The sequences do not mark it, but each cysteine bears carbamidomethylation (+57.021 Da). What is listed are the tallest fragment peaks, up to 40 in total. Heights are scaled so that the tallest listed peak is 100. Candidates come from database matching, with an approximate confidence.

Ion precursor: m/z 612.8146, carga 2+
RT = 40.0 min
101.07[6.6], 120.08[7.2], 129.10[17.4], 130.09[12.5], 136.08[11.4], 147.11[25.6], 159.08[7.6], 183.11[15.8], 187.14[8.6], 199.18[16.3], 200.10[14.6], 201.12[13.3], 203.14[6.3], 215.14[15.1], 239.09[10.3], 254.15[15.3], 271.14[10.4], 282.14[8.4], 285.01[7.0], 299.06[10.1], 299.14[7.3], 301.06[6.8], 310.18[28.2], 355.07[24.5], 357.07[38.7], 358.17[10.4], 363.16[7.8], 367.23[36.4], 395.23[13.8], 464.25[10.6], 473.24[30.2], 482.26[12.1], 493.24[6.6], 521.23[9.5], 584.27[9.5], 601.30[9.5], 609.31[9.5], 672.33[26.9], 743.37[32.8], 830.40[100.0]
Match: [Gln->pyro-Glu]-QGLISAAQYYK, very high
Theoretical neutral mass: 1223.6186 Da; Precursor error: -3.3 ppm; Protein: E3 ubiquitin-protein ligase ZNF598 (ZNF598, Q86UK7); Protein positions: 787-797; Organism: Homo sapiens
Peak labels: 830.40 -> y7 | 367.23 -> a4 | 743.37 -> y6 | 473.24 -> y3 | 310.18 -> y2 | 672.33 -> y5 | 147.11 -> y1 | 129.10 -> y1-H2O | 183.11 -> internal IS-H2O | 254.15 -> a3 | 200.10 -> internal AQ | 395.23 -> b4 | 201.12 -> internal IS | 130.09 -> y1-NH3 | 482.26 -> b5 | 136.08 -> imm(Y) | 464.25 -> b5-H2O | 358.17 -> internal SAAQ | 271.14 -> internal AAQ | 601.30 -> y4 | 584.27 -> y4-NH3 | 282.14 -> b3 | 363.16 -> internal AQY | 159.08 -> internal SA | 101.07 -> imm(Q)

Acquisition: Taxon: Homo sapiens. Conditions of this sample: run type: fraction series; strain: HCCLM3; material: cells; health: hepatocellular carcinoma; method: Q Exactive, data-dependent LC-MS/MS. Fragmentation = HCD.